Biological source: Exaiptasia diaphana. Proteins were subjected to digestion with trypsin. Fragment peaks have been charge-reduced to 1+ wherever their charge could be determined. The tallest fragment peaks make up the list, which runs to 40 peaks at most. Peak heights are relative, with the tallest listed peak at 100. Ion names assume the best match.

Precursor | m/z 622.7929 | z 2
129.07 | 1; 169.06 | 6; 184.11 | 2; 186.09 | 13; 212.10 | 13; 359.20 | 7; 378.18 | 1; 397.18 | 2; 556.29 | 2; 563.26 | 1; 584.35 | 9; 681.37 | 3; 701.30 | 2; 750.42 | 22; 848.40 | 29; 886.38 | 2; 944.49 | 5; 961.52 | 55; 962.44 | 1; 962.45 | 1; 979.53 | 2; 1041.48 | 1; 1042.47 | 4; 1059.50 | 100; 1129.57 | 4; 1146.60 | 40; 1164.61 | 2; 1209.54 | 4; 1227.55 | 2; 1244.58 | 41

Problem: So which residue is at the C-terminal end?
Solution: R (arginine).

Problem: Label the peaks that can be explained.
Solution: 169.06 b2-NH3, 184.11 int. PN-CO, 186.09 b2, 212.10 int. PN, 359.20 y3, 397.18 b4, 563.26 b6-H3PO4, 584.35 y5, 701.30 int. PNPS[Phospho]PK, 750.42 y7-H3PO4, 848.40 y7, 886.38 b8, 961.52 y9-H3PO4, 962.45 y8, 1041.48 y9-H2O, 1042.47 y9-NH3, 1059.50 y9, 1244.58 prec

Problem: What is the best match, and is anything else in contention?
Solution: {"GQPNPS[Phospho]PKPSR": 0.99}

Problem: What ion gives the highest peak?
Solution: The peak at m/z 1059.50 is y9: the last 9 residues (PNPSPKPSR), charge 1+.

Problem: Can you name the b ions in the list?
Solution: b2, b4 and b8.

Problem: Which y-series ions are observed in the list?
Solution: y3, y5, y7, y8 and y9.